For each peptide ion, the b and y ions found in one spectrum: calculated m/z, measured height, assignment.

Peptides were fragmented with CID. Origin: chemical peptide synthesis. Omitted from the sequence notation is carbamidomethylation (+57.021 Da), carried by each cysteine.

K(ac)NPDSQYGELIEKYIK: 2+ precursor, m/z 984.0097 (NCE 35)
285.156 (3) "b2"
423.260 (5) "y3"
497.235 (4) "b4"
551.355 (7) "y4"
584.267 (1) "b5"
680.398 (8) "y5"
712.326 (4) "b6"
735.896 (13) "y12++"
793.482 (7) "y6"
841.935 (100) "y14++"
854.415 (5) "b14++"
875.389 (5) "b7"
898.957 (2) "y15++"
906.566 (8) "y7"
910.957 (7) "b15++"
932.411 (1) "b8"
1035.609 (3) "y8"
1061.453 (3) "b9"
1092.630 (15) "y9"
1174.537 (4) "b10"
1255.693 (13) "y10"
1287.622 (4) "b11"
1383.752 (3) "y11"
1416.664 (4) "b12"
1470.784 (16) "y12"
1544.759 (2) "b13"
1585.811 (1) "y13"
1682.864 (16) "y14"
1707.822 (2) "b14"
1820.906 (2) "b15"

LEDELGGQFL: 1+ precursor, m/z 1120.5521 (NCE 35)
358.161 (3) "b3"
487.203 (7) "b4"
521.272 (10) "y5"
600.288 (18) "b5"
634.356 (16) "y6"
657.309 (8) "b6"
714.330 (7) "b7"
763.398 (2) "y7"
842.389 (78) "b8"
878.425 (17) "y8"
989.457 (100) "b9"
1007.468 (4) "y9"

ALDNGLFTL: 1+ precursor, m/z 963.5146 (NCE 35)
380.218 (3) "y3"
414.198 (6) "b4"
471.220 (8) "b5"
550.324 (4) "y5"
584.304 (35) "b6"
664.366 (11) "y6"
731.372 (33) "b7"
779.393 (70) "y7"
832.420 (100) "b8"
892.477 (6) "y8"